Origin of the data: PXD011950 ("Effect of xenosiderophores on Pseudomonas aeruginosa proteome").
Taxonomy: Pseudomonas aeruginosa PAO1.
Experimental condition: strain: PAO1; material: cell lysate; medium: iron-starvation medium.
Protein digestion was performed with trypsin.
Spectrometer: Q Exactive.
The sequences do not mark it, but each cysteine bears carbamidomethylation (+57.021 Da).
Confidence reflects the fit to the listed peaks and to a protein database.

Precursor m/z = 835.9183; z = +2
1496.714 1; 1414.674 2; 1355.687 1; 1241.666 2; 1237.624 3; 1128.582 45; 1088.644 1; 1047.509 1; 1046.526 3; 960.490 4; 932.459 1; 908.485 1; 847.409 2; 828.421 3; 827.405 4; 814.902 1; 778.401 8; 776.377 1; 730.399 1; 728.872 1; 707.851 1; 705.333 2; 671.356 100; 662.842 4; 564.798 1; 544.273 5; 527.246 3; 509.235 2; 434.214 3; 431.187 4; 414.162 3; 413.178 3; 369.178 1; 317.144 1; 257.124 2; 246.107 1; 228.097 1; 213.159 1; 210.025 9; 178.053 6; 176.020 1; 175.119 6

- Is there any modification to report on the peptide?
  No.

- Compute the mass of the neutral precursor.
  With 1.00728 as the proton mass, (m/z − 1.00728) × 2 = 1669.822 Da.

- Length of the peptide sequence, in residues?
  Number of residues: 15.

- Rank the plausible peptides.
  DVDPQRLAAAAECVR
P(correct): 0.99
Not ruled out: none

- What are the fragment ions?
  y1 = 175.12, y3 = 434.21, y12-17^2 = 662.84, y12^2 = 671.36, y6 = 705.33, y13^2 = 728.87, y7 = 776.38, y14^2 = 778.40, precursor-17^2 = 827.41, y8 = 847.41, y9 = 960.49, b12 = 1237.62, b14 = 1496.71

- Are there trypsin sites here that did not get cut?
  1 skipped, after R6.

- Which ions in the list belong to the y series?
  y1, y3, y6, y7, y8, y9, y12, y13 and y14.